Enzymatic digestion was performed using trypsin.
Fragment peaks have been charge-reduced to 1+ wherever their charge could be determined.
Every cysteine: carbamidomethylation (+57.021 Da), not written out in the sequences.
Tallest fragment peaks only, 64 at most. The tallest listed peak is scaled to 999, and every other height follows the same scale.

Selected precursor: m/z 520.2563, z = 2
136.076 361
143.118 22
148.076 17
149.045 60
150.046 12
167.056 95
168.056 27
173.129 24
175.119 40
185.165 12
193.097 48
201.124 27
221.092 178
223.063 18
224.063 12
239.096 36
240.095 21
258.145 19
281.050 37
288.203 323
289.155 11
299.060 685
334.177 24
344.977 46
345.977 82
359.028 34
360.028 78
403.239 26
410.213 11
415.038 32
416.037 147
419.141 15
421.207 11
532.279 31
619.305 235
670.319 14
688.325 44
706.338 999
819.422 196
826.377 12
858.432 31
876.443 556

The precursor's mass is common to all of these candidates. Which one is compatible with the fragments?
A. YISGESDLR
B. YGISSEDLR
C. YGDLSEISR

Answer: B
The b and y ions that match come to 5 for A, 10 for B and 5 for C.

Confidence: high
Explained peaks: 706.338 is y6, 876.443 is y8, 136.076 is imm(Y), 288.203 is y2, 619.305 is y5, 819.422 is y7, 221.092 is b2, 193.097 is a2, 688.325 is y6-18, 175.119 is y1, 858.432 is y8-18, 201.124 is internal IS, 334.177 is b3, 173.129 is internal IS-28, 258.145 is internal GIS, 419.141 is internal SSED, 421.207 is b4, 410.213 is y7^2+